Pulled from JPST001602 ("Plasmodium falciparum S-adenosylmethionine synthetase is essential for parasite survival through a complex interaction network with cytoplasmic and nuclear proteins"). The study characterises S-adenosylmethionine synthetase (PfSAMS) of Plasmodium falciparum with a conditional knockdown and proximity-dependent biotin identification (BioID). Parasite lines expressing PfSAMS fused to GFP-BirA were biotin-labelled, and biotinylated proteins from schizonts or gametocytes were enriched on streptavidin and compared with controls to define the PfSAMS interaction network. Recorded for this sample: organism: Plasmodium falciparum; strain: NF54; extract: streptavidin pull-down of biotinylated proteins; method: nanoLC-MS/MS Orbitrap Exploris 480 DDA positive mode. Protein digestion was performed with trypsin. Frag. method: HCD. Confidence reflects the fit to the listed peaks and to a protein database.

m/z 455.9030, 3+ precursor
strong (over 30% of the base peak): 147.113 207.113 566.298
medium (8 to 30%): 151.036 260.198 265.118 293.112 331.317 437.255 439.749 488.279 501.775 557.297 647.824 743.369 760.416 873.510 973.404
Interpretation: AYEELQKDEIK (prob. 99%)
Modified residues: none
Error: +3.5 ppm
Explained intensity: 81%
Bond coverage: 7 of 10
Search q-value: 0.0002
Observed mass: 1364.687 Da
Order taken from the database: Q6-E9
Ion assignments: {"a2": 207.11, "y1": 147.11, "y9(2+)": 566.30, "y9-H2O(2+)": 557.30, "y2": 260.20, "YE internal": 293.11, "y6": 760.42, "y7(2+)": 437.26, "y10(2+)": 647.82, "y8(2+)": 501.78, "YE-CO internal": 265.12, "y7": 873.51}